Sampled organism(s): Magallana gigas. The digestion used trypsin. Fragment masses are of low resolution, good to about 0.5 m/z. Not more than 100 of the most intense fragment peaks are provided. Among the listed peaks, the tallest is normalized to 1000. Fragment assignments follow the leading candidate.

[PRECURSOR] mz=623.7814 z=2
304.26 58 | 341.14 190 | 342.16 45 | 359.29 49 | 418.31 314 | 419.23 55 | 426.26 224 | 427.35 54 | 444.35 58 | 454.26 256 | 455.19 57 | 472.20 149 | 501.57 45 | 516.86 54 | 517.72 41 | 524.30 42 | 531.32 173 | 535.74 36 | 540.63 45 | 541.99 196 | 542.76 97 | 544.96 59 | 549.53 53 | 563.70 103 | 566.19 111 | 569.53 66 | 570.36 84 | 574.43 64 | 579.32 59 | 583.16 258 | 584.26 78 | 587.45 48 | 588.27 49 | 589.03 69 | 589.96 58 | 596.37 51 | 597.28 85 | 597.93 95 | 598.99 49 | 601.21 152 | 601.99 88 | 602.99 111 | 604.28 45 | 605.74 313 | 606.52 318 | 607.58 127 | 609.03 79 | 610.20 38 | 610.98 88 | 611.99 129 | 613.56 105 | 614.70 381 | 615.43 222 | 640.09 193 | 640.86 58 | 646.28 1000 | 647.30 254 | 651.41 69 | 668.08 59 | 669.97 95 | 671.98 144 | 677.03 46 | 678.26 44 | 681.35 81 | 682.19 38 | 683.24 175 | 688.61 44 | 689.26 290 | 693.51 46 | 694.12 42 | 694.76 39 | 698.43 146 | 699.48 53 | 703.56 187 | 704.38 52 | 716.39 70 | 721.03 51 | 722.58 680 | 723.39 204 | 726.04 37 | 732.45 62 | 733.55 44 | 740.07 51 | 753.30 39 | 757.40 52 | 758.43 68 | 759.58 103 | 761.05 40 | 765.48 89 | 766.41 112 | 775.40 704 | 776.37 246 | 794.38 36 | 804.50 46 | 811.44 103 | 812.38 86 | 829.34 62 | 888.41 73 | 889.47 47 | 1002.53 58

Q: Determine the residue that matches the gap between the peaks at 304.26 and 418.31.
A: Subtraction gives 114.05, which matches the residue mass of asparagine (N) (114.04).

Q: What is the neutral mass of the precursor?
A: First m/z − 1.00728, then × 2: 1245.548 Da.

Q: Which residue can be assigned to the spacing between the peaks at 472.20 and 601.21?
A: A difference of 129.01 is observed; it matches glutamate (E), residue mass 129.04.

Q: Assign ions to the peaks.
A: y(2) +ER (304.26); y(3) +N (418.31); y(4) +L (531.32); y(5) +D (646.28); y(6) +E (775.40); y(7) +L (888.41); y(8) +N (1002.53); b(4) (472.20); b(5) +E (601.21); b(6) +D (716.39); b(7) +L (829.34); y(6)-H2O (757.40); b(3)-H2O (341.14); b(4)-H2O (454.26); b(5)-H2O (583.16); b(7)-H2O (811.44); parent-H2O^2+ (614.70); y(3) iso1 (419.23); y(5) iso1 (647.30); y(6) iso1 (776.37); y(7) iso1 (889.47)

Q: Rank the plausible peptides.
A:
#1 EDNLEDLNER (confidence 99%)

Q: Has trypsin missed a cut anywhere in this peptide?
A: No missed sites.

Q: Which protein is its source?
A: V-SNARE coiled-coil homology domain-containing protein (A0A8W8MY86), residues 726 to 735.

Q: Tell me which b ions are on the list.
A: b4, b5, b6 and b7.

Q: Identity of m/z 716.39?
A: m/z 716.39 is assigned as b(6), that is, the first 6 residues (EDNLED), charge 1+.